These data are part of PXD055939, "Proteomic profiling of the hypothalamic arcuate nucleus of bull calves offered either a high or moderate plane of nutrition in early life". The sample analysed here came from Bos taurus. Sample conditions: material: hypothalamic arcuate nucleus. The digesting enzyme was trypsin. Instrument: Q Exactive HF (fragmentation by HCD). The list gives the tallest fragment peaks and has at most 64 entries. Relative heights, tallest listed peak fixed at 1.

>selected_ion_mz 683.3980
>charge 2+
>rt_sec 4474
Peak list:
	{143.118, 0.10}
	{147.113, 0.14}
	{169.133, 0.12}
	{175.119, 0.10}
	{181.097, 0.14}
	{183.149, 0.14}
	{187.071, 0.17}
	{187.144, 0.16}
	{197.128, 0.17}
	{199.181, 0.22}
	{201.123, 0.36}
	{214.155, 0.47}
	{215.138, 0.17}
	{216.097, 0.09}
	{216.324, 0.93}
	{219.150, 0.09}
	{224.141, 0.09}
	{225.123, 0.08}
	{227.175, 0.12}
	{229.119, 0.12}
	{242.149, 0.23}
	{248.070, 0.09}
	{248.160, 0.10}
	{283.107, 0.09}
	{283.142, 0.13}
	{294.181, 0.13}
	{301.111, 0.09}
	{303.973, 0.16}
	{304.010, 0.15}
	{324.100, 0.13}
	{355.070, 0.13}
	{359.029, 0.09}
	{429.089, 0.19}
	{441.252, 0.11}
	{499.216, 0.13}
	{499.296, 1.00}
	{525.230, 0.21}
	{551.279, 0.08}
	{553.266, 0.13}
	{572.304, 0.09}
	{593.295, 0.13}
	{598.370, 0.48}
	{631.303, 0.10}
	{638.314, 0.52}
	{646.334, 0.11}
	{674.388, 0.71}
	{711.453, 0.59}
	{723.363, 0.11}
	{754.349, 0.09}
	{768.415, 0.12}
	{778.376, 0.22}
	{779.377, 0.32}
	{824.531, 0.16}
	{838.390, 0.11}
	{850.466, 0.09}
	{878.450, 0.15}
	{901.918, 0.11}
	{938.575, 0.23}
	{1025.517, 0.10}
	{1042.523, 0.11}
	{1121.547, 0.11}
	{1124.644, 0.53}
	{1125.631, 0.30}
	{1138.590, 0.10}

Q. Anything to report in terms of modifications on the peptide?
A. The answer is no.

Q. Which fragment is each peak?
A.
ion	m/z
int VP-CO	169.13
y1	175.12
int GE	187.07
int VP	197.13
int LI-CO	199.18
a2	214.16
b2-H2O	224.14
b2-NH3	225.12
int LI	227.18
b2	242.15
int GEN	301.11
y5	499.30
b5-NH3	525.23
y6	598.37
b6-NH3	638.31
precursor-H2O++	674.39
y7	711.45
b7	768.42
y8	824.53
b8-NH3	850.47
y9	938.58
y11	1124.64

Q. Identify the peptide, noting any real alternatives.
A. QIGENLIVPGGIR (almost certain, 99%)